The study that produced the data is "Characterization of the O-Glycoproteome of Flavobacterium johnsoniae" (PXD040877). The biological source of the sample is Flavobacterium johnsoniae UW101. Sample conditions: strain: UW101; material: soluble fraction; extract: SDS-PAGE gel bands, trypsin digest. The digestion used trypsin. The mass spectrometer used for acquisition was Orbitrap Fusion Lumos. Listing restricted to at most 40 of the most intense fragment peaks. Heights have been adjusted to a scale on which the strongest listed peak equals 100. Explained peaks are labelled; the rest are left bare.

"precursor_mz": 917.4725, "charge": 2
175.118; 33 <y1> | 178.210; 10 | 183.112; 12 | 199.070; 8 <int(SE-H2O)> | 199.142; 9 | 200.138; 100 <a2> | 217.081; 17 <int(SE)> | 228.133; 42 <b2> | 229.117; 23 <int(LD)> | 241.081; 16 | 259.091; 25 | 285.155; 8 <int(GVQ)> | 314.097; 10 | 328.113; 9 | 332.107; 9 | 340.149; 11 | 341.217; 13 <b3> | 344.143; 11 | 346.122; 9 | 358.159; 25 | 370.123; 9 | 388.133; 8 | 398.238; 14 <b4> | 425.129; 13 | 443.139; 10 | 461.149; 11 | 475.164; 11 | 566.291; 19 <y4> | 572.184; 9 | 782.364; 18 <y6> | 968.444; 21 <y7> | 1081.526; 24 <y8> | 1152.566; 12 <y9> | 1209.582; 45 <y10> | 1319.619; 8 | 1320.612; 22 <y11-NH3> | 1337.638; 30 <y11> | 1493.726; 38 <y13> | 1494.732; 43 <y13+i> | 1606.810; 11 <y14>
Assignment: NIIGVQGALWSEYLDR
Probability correct: 99%
Formula: C83H128N22O25; Precursor mass error: -6.3 ppm; Share of listed intensity explained: 70%; Backbone bonds with an ion: 11 of 15; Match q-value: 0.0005; Measured neutral mass: 1832.930 Da